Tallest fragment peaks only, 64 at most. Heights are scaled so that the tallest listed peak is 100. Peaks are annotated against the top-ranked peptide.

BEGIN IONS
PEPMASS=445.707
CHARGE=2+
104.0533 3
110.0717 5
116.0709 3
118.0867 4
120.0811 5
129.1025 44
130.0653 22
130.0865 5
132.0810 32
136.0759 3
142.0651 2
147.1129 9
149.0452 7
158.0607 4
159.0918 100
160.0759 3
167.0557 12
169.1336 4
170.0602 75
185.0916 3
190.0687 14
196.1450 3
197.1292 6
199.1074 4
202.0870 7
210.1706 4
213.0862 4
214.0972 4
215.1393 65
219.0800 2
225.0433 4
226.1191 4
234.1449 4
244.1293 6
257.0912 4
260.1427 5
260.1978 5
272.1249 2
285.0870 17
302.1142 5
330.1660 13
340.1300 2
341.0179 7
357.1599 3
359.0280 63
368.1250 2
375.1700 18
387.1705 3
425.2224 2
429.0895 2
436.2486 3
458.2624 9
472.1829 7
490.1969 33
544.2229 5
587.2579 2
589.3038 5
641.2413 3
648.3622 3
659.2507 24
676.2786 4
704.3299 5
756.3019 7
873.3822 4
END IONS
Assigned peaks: 104.0533 is immonium M; 118.0867 is y1; 159.0918 is immonium W; 197.1292 is y2-H2O; 215.1393 is y2; 272.1249 is b4-H2O^2+; 302.1142 is b2; 330.1660 is y3; 375.1700 is int. DMK; 387.1705 is b6^2+; 458.2624 is y4; 490.1969 is int. DMKD; 544.2229 is b4-NH3; 589.3038 is y5; 659.2507 is b5-NH3; 676.2786 is b5; 704.3299 is y6; 756.3019 is b6-NH3
Candidates:
- WDMKDPV (99%)
Chemical formula: C40H59N9O12S | Bond coverage: 6 of 6 | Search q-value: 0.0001 | Observed mass: 889.399 Da | Stretches of unproven order: none

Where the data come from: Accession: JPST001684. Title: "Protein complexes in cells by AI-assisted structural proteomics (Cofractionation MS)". The specimen is from Bacillus subtilis subsp. subtilis str. 168. The sample was digested using trypsin. The spectra were recorded on Q Exactive.